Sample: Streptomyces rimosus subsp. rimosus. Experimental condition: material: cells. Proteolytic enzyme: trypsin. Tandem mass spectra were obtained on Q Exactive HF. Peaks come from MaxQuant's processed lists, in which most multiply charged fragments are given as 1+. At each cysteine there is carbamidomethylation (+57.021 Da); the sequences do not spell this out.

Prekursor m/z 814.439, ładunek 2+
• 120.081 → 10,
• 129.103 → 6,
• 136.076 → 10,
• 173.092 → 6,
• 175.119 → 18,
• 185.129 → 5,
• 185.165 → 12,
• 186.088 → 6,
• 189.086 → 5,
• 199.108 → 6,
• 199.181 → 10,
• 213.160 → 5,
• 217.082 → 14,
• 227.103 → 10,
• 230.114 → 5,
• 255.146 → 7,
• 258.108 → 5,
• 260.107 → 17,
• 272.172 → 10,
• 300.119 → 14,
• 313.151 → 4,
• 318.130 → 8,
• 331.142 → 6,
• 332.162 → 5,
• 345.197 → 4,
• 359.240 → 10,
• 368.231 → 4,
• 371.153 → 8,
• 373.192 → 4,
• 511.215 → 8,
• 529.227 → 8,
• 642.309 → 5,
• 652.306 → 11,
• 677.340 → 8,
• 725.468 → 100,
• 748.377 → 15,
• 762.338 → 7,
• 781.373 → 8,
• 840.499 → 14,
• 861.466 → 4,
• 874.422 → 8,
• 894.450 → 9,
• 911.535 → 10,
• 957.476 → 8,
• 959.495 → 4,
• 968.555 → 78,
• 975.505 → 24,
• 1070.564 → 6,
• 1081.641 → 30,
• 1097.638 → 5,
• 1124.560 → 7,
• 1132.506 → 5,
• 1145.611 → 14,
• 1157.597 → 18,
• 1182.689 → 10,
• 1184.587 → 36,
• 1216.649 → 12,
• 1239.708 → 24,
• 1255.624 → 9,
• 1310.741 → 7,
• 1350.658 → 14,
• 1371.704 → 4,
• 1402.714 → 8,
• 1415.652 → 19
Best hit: SETAGTLGADPLGVLAR
Certainty: 99%
Runners-up: none
Chemical formula: C69H118N20O25
Calculated monoisotopic mass: 1626.8577 Da
Matched intensity: 50%
Bonds covered: 11 of 16
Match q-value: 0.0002
Protein match: methylmalonyl-CoA mutase (mutA, A0ABY3YUQ7)
Protein's organism: Streptomyces rimosus
Order taken from the database: S1-E2, P11-V14, L15-A16
Identified fragments: y7 (725.468); y10 (968.555); y11 (1081.641); y13 (1239.708); y1 (175.119); b3-H2O (300.119); b2 (217.082); y8 (840.499); int(VL-CO) (185.165); y9 (911.535); y12 (1182.689); y3 (359.240); b4-H2O (371.153); b6-H2O (529.227); b3 (318.130); y14 (1310.741); int(TA) (173.092); b7-H2O (642.309); int(VL) (213.160); int(LA) (185.129); a2 (189.086); int(TAG) (230.114)